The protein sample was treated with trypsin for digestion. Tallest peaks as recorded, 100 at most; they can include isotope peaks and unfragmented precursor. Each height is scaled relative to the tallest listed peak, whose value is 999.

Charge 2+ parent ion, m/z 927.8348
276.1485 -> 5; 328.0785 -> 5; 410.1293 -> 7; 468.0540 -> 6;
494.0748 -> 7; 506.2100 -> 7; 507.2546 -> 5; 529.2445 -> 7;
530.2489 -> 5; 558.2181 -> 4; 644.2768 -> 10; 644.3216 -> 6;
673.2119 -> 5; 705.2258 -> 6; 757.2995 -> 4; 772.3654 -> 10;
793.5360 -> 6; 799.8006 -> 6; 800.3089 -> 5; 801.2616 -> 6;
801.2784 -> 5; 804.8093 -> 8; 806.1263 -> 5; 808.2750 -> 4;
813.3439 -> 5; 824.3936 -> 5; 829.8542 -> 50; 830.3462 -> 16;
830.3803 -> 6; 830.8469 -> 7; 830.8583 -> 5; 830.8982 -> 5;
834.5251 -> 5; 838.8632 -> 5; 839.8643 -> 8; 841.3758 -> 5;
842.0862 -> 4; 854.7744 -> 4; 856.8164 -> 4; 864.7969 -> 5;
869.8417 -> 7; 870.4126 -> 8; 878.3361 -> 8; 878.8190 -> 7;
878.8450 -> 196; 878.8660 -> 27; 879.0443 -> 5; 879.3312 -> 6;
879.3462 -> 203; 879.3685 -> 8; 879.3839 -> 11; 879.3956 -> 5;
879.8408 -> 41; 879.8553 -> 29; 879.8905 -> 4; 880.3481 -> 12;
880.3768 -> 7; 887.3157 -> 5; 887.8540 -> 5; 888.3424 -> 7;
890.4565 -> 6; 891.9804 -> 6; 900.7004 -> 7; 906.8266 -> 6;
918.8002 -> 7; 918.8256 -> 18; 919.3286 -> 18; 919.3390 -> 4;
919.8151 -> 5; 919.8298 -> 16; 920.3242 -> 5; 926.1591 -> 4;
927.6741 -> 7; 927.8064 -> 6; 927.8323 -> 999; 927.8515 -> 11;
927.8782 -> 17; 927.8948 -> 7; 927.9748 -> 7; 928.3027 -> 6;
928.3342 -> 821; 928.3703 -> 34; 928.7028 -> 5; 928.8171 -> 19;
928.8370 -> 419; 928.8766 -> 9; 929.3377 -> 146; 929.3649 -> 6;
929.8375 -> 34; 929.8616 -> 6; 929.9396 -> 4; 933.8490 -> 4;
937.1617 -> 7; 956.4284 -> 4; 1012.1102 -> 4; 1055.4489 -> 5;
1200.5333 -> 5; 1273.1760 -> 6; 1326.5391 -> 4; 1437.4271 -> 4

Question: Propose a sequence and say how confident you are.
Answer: WGREDKS[Phospho]DQS[Phospho]DDEK
Confidence: 99%

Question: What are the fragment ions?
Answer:
| m/z | ion |
|---|---|
| 276.1485 | y2 |
| 506.2100 | y4 |
| 529.2445 | b4 |
| 644.2768 | b5 |
| 673.2119 | y5 |
| 757.2995 | y12-H3PO4 2+ |
| 772.3654 | b6 |
| 801.2616 | y6 |
| 841.3758 | b7-H3PO4 |
| 854.7744 | b13 2+ |
| 878.8450 | parent-H3PO4 2+ |
| 918.8256 | parent-H2O 2+ |
| 919.3286 | parent-H2O 2+ isotope |
| 919.8298 | parent-H2O 2+ 2nd isotope |
| 920.3242 | parent-H2O 2+ 3rd isotope |
| 927.8323 | parent 2+ |
| 956.4284 | b8-H3PO4 |
| 1437.4271 | y11-H2O |

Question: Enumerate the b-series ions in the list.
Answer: b4, b5, b6 and b13.

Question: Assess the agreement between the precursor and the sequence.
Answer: The expected m/z is 927.8326, making the error +2.4 ppm.

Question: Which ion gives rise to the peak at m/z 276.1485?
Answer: m/z 276.1485: y2, the last 2 residues (EK), charge 1+.

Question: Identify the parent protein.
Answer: RNA polymerase-associated protein LEO1 (LEO1, Q8WVC0), residues 145 to 158.